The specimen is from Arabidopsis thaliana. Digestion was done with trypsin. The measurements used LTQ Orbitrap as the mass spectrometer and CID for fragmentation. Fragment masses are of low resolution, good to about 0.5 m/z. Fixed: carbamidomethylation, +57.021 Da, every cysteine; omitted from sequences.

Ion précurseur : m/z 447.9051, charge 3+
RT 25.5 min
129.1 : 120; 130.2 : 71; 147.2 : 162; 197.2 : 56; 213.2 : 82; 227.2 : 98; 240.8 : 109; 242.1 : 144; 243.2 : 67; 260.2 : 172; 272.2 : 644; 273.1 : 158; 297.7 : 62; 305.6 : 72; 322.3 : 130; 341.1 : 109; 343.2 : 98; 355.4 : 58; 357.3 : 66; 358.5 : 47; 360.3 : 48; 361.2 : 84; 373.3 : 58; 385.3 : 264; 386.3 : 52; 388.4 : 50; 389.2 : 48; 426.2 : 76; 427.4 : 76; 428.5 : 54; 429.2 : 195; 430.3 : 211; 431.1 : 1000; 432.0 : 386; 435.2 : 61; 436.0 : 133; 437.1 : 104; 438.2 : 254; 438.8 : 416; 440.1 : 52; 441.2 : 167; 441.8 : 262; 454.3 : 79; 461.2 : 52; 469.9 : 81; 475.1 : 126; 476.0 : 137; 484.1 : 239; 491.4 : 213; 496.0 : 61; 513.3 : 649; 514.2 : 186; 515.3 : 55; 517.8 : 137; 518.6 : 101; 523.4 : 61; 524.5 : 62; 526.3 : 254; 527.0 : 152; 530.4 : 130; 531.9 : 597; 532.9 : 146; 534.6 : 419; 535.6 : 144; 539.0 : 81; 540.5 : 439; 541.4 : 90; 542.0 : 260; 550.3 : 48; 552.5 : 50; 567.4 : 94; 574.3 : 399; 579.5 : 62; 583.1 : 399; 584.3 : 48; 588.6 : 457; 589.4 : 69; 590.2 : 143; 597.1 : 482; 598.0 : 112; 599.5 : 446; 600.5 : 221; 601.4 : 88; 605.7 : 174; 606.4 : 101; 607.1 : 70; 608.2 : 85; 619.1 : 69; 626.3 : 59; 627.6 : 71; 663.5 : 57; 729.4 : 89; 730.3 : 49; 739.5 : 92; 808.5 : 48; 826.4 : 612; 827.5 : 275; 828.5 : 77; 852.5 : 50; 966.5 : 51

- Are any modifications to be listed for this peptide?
  No modification to report.

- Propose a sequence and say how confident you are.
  {"SGDTGSVHLVELK": "99%"}

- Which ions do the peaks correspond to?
  147.2,y1
491.4,y9++
599.5,y11++
361.2,b4
129.1,y1-H2O
343.2,b4-H2O
242.1,b3-H2O or y2-H2O
260.2,y2 or b3
542.0,y10++ or b11++